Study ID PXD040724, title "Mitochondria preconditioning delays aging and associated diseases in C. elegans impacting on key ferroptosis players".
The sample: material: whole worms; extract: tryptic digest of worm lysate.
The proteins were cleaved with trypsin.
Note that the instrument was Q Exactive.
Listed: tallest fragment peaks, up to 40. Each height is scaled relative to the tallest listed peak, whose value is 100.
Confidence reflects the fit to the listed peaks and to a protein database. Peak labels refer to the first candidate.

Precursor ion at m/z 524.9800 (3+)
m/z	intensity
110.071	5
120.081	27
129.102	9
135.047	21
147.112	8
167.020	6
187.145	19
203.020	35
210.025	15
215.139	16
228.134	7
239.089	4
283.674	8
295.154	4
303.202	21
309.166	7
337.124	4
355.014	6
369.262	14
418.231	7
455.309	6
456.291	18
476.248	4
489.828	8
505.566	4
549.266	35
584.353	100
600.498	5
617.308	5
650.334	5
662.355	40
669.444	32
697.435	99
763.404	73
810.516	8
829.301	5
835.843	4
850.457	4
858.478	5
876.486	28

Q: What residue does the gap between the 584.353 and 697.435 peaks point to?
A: With a residue mass of 113.084, leucine or isoleucine (L/I) matches the gap of 113.082.

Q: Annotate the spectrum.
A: 129.10 -> y1-H2O | 147.11 -> y1 | 187.15 -> internal-LT-CO | 215.14 -> internal-LT | 283.67 -> b5-H2O(2+) | 303.20 -> y3 | 369.26 -> b3 | 418.23 -> y4 | 456.29 -> b4 | 549.27 -> y5 | 584.35 -> b5 | 662.36 -> y6 | 669.44 -> a6 | 697.44 -> b6 | 763.40 -> y7 | 810.52 -> b7 | 858.48 -> y8-H2O | 876.49 -> y8

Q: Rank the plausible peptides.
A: RIVSQLLTLMDGVK, good, 90%

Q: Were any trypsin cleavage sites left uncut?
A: It contains 1, located after R1.